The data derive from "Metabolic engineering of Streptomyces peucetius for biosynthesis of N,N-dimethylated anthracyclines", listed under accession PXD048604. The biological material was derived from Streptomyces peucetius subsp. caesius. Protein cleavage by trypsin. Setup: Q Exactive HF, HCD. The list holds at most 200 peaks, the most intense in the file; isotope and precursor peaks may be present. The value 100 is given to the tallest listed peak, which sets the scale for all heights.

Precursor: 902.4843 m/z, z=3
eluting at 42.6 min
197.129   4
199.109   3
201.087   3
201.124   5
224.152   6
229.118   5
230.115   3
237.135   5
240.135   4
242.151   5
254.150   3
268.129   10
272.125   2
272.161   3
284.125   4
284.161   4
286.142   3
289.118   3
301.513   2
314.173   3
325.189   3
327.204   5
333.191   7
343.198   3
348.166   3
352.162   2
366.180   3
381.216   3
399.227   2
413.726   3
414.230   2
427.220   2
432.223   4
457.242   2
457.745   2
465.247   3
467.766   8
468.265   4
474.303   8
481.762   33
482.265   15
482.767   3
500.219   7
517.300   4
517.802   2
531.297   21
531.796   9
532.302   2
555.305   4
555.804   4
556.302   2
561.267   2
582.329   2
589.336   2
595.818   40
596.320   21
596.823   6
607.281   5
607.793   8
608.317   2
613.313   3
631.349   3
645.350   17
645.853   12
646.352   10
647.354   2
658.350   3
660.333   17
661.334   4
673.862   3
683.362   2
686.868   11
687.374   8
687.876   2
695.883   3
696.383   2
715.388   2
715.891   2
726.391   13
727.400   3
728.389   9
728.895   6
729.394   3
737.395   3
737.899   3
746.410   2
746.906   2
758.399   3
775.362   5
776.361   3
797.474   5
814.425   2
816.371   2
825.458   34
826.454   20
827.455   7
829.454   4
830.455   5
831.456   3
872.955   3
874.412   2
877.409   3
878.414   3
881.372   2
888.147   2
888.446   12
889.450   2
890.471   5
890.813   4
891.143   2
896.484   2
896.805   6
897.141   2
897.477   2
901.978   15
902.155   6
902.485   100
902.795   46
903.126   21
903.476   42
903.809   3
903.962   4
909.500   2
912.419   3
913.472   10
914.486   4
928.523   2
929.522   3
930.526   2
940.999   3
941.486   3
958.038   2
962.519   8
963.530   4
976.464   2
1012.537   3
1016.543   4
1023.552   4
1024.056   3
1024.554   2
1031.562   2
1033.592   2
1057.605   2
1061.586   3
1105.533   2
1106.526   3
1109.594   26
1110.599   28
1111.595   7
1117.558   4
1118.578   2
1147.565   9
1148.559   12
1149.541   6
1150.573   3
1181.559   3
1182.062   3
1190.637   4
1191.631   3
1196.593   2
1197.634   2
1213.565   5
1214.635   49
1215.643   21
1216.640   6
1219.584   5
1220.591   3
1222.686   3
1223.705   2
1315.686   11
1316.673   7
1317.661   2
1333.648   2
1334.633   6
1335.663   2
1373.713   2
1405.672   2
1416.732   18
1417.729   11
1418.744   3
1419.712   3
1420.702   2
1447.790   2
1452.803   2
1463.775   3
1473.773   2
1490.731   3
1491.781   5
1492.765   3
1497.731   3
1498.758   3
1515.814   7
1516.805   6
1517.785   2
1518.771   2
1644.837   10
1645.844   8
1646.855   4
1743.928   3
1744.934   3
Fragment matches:
| m/z | ion |
|---|---|
| 199.109 | TP internal |
| 201.124 | VT internal |
| 229.118 | DL internal |
| 237.135 | VH internal |
| 272.125 | y4-18^2+ |
| 286.142 | GDL internal |
| 327.204 | PTK internal |
| 348.166 | HVE-18 internal |
| 366.180 | HVE internal |
| 399.227 | GDLI internal |
| 432.223 | y3 |
| 465.247 | VHVE internal |
| 481.762 | b10^2+ |
| 482.265 | b10^2+ M+1 |
| 482.767 | b10^2+ M+2 |
| 500.219 | b6 |
| 531.297 | b11^2+ |
| 531.796 | b11^2+ M+1 |
| 532.302 | b11^2+ M+2 |
| 561.267 | y4 |
| 595.818 | b12^2+ |
| 596.320 | b12^2+ M+1 |
| 596.823 | b12^2+ M+2 |
| 613.313 | b7 |
| 645.350 | b13^2+ |
| 645.853 | b13^2+ M+1 |
| 646.352 | b13^2+ M+2 |
| 658.350 | y11^2+ |
| 660.333 | y5 |
| 661.334 | y5 M+1 |
| 686.868 | b14-18^2+ |
| 687.374 | b14-18^2+ M+1 |
| 687.876 | b14-18^2+ M+2 |
| 695.883 | b14^2+ |
| 696.383 | b14^2+ M+1 |
| 726.391 | b8 |
| 727.400 | b8 M+1 |
| 737.395 | b15-18^2+ |
| 737.899 | b15-18^2+ M+1 |
| 746.410 | b15^2+ |
| 746.906 | b15^2+ M+1 |
| 758.399 | y13^2+ |
| 775.362 | y6 |
| 776.361 | y6 M+1 |
| 814.425 | y14-17^2+ |
| 825.458 | b9 |
| 826.454 | b9 M+1 |
| 827.455 | b9 M+2 |
| 888.446 | y7 |
| 889.450 | y7 M+1 |
| 896.484 | precursor-18^3+ |
| 896.805 | precursor-17^3+ |
| 897.141 | precursor-17^3+ M+1 |
| 897.477 | precursor-17^3+ M+2 |
| 902.485 | precursor^3+ |
| 909.500 | b18^2+ |
| 940.999 | y16^2+ |
| 962.519 | b10 |
| 963.530 | b10 M+1 |
| 1016.543 | y8 |
| 1023.552 | b20^2+ |
| 1024.056 | b20^2+ M+1 |
| 1024.554 | b20^2+ M+2 |
| 1033.592 | a11 |
| 1061.586 | b11 |
| 1190.637 | b12 |
| 1191.631 | b12 M+1 |
| 1197.634 | y10-17 |
| 1214.635 | y10 |
| 1215.643 | y10 M+1 |
| 1216.640 | y10 M+2 |
| 1315.686 | y11 |
| 1373.713 | b14-17 |
| 1416.732 | y12 |
| 1417.729 | y12 M+1 |
| 1418.744 | y12 M+2 |
| 1473.773 | b15-18 |
| 1491.781 | b15 |
| 1498.758 | y13-17 |
| 1515.814 | y13 |
| 1516.805 | y13 M+1 |
| 1644.837 | y14 |
| 1645.844 | y14 M+1 |
| 1646.855 | y14 M+2 |
| 1743.928 | y15 |
| 1744.934 | y15 M+1 |
Plausible peptides: {"GGGRGDLIVHVEVTTPTKLDVEQER": "99%"}
Elemental formula: C115H193N35O40 | Precursor error: +6.2 ppm | Explained intensity: 56% | Backbone bonds with an ion: 16 of 24 | Measured neutral mass: 2704.431 Da | Residues whose order the peaks leave open: G1-D6, P16-T17, Q23-R25